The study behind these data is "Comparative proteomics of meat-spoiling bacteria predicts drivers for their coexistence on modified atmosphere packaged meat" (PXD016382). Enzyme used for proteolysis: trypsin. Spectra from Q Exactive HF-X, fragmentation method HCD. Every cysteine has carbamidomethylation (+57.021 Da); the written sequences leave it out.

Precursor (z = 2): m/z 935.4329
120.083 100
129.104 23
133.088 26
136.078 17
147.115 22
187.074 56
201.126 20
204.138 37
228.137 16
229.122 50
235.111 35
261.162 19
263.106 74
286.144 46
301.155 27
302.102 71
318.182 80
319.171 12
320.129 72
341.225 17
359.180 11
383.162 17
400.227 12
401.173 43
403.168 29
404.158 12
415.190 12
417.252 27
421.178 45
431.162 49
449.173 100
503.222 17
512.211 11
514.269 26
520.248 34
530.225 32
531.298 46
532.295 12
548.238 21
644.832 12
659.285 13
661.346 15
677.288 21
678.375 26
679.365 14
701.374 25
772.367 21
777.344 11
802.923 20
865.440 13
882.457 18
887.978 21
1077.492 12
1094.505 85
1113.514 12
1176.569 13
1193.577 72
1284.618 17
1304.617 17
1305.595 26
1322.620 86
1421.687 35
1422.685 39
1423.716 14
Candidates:
1) FDGEVEVN[Ammonia-loss]DGFFNVNGK: moderate, 65%
2) FDGEVEVNDGFFN[Ammonia-loss]VNGK: very low, 5%
3) other: very low, 30%
The site of the modification is ambiguous.
Assignments (top candidate): 120.08 imm(F), 129.10 y1-H2O, 147.12 y1, 187.07 internal GE, 201.13 internal EV-CO, 204.14 y2, 229.12 internal EV, 235.11 a2, 263.11 b2, 286.14 internal GEV, 301.16 y3-NH3, 302.10 internal DGE, 318.18 y3, 320.13 b3, 400.23 y4-NH3, 401.17 internal DGEV, 415.19 internal GEVE, 417.25 y4, 421.18 a4, 431.16 b4-H2O, 449.17 b4, 514.27 y5-NH3, 520.25 a5, 531.30 y5, 548.24 b5, 661.35 y6-NH3, 677.29 b6, 865.44 y8-NH3, 882.46 y8, 1094.51 y10, 1193.58 y11, 1304.62 y12-H2O, 1305.60 y12-NH3, 1322.62 y12, 1421.69 y13, 1422.69 y13 13C